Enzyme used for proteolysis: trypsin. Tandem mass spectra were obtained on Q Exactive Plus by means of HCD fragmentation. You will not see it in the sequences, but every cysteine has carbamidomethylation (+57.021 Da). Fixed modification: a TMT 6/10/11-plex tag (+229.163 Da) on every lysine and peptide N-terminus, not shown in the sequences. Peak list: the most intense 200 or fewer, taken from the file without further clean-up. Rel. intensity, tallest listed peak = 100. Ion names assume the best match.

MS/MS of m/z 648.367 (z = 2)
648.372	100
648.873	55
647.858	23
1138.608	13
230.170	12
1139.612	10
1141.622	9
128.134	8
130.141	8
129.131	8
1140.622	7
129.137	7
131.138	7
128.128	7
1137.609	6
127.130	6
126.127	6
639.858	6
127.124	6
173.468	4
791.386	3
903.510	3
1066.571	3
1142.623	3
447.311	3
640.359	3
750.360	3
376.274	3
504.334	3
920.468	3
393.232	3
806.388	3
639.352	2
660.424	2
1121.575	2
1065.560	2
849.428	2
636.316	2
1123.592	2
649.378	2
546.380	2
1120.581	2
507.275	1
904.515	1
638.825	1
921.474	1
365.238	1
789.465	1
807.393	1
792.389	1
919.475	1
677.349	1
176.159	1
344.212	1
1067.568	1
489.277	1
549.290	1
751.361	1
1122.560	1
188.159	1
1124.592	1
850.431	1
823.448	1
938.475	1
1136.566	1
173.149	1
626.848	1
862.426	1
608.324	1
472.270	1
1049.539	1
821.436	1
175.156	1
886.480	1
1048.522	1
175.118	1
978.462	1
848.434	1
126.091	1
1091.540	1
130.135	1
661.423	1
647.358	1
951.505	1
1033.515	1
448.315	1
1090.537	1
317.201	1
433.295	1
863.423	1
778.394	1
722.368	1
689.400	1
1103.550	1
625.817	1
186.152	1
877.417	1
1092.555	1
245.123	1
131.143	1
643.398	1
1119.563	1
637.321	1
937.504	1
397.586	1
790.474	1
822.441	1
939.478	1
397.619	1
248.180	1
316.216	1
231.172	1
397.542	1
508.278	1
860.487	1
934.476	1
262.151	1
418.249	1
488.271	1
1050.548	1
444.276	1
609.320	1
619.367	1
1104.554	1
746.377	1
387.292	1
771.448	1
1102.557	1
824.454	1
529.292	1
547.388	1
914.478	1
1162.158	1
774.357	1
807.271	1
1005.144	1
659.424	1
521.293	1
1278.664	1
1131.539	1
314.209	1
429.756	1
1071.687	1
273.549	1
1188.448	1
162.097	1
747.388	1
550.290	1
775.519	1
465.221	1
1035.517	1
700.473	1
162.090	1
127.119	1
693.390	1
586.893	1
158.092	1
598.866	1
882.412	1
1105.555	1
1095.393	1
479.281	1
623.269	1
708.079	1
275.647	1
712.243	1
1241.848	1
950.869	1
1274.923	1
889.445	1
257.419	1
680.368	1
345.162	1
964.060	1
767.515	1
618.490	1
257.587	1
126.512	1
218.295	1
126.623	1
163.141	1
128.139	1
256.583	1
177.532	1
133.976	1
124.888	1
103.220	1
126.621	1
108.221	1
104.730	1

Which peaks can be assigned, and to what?
y1 +K (376.27), y2 +A (447.31), y3 +V (546.38), y4 +N (660.42), y5 +E (789.47), y6 +N (903.51), b1 +Y (393.23), b2 +N (507.28), b3 +E (636.32), b4 +N (750.36), b5 +V (849.43), b6 +A (920.47), y4-NH3 (643.40), y5-H2O (771.45), y6-NH3 (886.48), a1 (365.24), a2 (479.28), a3 (608.32), a4 (722.37), a5 (821.44), precursor-NH3(2+) (639.86), precursor(2+) (648.37), whole tag (230.17), reporter ion (126.13), reporter ion (127.12), reporter ion (127.12), reporter ion (127.13), reporter ion (128.13), reporter ion (128.13), reporter ion (128.14), reporter ion (129.13), reporter ion (129.14), reporter ion (130.14), reporter ion (130.14), reporter ion (131.14), reporter ion (131.14), whole tag iso1 (231.17), y2 iso1 (448.32), b2 iso1 (508.28), y3 iso1 (547.39), b3 iso1 (637.32), precursor-NH3(2+) iso1 (640.36), precursor(2+) iso1 (648.87), precursor(2+) iso2 (649.38), y4 iso1 (661.42), b4 iso1 (751.36), y5 iso1 (790.47), a5 iso1 (822.44), b5 iso1 (850.43), y6 iso1 (904.52), b6 iso1 (921.47)

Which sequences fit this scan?
1. YNENVAK [0.99]

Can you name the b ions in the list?
b1, b2, b3, b4, b5 and b6.

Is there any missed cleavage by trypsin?
No.